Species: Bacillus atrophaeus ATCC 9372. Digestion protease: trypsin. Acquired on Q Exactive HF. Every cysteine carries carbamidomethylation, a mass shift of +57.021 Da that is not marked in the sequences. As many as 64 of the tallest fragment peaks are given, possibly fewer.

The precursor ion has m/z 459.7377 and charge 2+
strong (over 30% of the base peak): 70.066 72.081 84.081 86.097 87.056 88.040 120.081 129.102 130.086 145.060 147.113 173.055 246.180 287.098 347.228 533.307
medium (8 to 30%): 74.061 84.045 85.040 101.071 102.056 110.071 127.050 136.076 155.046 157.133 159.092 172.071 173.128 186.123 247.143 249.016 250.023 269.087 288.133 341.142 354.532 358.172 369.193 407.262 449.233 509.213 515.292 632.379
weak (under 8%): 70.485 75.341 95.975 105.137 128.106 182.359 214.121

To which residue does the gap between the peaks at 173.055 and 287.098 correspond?
The gap amounts to 114.043; the matching residue is asparagine (N) at residue mass 114.043.

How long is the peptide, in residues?
8 residues long.

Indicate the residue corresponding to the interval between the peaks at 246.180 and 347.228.
Observed 101.048, residue mass 101.048, matched to threonine (T).

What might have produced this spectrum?
DGNVWTVK (high, 99%)

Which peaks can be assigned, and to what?
72.081 -> immonium V; 74.061 -> immonium T; 84.081 -> immonium K-NH3; 87.056 -> immonium N; 88.040 -> a1; 129.102 -> y1-H2O; 130.086 -> y1-NH3; 145.060 -> a2; 147.113 -> y1; 155.046 -> b2-H2O; 159.092 -> immonium W; 172.071 -> internal GN; 173.055 -> b2; 246.180 -> y2; 269.087 -> b3-H2O; 287.098 -> b3; 288.133 -> internal WT; 347.228 -> y3; 515.292 -> y4-H2O; 533.307 -> y4; 632.379 -> y5

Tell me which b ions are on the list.
b2 and b3.

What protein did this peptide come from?
Spore morphogenetic protein (BATR1942_15925, A0ABM5M1U5), residues 163 to 170.